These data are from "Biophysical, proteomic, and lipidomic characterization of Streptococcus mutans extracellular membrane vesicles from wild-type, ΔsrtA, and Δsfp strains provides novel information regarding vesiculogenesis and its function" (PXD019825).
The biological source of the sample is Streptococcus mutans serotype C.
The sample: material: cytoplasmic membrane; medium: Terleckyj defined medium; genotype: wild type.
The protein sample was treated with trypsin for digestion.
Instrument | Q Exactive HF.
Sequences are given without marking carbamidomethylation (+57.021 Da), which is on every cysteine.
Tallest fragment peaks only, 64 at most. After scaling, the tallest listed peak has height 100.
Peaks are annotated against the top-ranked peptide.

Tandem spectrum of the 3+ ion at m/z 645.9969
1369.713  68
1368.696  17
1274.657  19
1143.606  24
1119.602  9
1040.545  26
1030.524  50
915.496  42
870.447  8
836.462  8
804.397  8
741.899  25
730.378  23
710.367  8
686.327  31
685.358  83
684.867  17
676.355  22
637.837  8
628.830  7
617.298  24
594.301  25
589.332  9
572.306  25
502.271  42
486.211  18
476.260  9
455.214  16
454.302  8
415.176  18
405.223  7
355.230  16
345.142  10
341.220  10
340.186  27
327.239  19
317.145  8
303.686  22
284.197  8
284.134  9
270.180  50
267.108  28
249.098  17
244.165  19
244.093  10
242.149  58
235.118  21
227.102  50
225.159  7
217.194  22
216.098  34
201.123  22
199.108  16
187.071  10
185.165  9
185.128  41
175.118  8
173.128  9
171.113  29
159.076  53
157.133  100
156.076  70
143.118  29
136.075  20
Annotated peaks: 156.076 y1; 159.076 b2; 216.098 b3; 242.149 internal-GLA; 244.093 internal-GGE; 267.108 y2-NH3; 284.134 y2; 317.145 a4; 345.142 b4; 355.230 internal-GLAI; 405.223 internal-GLPH; 415.176 y3; 476.260 internal-PHGLA; 486.211 y4; 628.830 y12-H2O++; 637.837 y12++; 686.327 y6; 870.447 y8; 1040.545 y10; 1274.657 y12
Matches: {"TGGEFGLPHGLAISIAMQH": "99%"}
Elemental formula: C86H134N24O25S; Theoretical neutral mass: 1934.9673 Da; Precursor error: +0.8 ppm; Explained intensity: 29%; Backbone bonds with an ion: 11 of 18; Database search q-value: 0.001; Source protein: Aldehyde-alcohol dehydrogenase (adhE, A0AAX1K2M4); Species: Streptococcus mutans; Observed mass: 1934.969 Da; Specificity: one end was not made by the enzyme